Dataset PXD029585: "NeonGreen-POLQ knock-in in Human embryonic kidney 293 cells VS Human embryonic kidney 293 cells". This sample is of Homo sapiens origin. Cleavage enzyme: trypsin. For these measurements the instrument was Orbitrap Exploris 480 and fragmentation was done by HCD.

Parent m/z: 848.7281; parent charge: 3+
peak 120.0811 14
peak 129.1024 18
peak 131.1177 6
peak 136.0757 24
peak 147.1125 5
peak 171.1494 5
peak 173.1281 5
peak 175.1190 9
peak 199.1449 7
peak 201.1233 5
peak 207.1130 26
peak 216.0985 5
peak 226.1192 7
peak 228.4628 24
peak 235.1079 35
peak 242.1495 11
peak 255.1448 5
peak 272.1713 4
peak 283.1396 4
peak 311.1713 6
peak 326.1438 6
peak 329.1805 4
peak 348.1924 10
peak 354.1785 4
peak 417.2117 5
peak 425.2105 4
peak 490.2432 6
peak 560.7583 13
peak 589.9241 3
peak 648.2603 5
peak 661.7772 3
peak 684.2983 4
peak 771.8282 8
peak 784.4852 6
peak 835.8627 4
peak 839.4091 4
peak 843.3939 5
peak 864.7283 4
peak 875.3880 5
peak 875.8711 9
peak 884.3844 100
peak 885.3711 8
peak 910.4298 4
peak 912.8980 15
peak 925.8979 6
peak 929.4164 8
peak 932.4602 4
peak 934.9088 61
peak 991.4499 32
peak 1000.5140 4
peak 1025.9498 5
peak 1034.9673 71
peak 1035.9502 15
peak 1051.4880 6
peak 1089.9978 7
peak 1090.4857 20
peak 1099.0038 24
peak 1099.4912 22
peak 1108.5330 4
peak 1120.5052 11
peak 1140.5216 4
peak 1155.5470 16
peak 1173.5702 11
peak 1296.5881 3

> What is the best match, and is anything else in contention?
AYLQSITPQGYSDSEERESMPR (confidence 99%)

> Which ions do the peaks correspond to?
175.1190 y1 | 272.1713 y2 | 490.2432 y4 | 1120.5052 y9 | 560.7583 y9++ | 771.8282 y13++ | 835.8627 y14++ | 884.3844 y15++ | 934.9088 y16++ | 991.4499 y17++ | 1034.9673 y18++ | 1099.0038 y19++ | 1155.5470 y20++ | 235.1079 b2 | 348.1924 b3 | 255.1448 y2-NH3 | 875.8711 y15-NH3++ | 925.8979 y16-H2O++ | 1089.9978 y19-H2O++ | 1090.4857 y19-NH3++ | 207.1130 a2 | 173.1281 int(SI-CO) | 201.1233 int(SI) | 216.0985 int(QS) | 226.1192 int(PQ) | 242.1495 int(LQ) | 283.1396 int(PQG) | 311.1713 int(LQS-H2O) | 329.1805 int(LQS) | 648.2603 int(PQGYSD) | 136.0757 immonium Y